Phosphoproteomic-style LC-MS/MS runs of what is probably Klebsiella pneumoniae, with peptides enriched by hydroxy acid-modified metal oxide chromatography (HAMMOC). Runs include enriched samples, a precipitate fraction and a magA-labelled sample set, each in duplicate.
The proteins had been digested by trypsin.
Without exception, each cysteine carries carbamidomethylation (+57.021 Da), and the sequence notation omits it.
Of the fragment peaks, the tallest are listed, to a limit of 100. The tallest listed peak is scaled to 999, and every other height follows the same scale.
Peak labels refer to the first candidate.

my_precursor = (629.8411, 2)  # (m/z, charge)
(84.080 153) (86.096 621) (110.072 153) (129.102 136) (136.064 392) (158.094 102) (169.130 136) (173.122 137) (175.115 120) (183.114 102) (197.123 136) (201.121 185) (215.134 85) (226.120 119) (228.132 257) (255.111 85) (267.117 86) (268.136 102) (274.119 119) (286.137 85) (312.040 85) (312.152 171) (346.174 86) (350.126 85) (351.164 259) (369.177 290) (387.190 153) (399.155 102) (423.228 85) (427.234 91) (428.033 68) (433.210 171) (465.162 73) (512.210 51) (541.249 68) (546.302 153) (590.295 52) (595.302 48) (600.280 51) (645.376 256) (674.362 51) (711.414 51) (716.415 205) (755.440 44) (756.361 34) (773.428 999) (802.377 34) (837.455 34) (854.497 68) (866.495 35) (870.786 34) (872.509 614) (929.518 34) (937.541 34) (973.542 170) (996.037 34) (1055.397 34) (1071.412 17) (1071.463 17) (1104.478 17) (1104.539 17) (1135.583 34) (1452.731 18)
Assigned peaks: 773.428 = y8 | 86.096 = L/I immonium | 872.509 = y9 | 369.177 = b4-H2O | 228.132 = internal VGA | 645.376 = y6 | 716.415 = y7 | 201.121 = internal TV | 433.210 = y4 | 973.542 = y10 | 387.190 = b4 | 546.302 = y5 | 175.115 = y1 | 268.136 = b3-H2O | 158.094 = y1-NH3 | 183.114 = internal TV-H2O | 346.174 = y3 | 286.137 = b3 | 854.497 = y9-H2O | 755.440 = y8-H2O
Sequences that fit:
  GDLTVGAVLSGNR, firm, 99%
Formula: C52H91N17O19; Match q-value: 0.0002; Order not shown by the fragments: G1-L3, G11-N12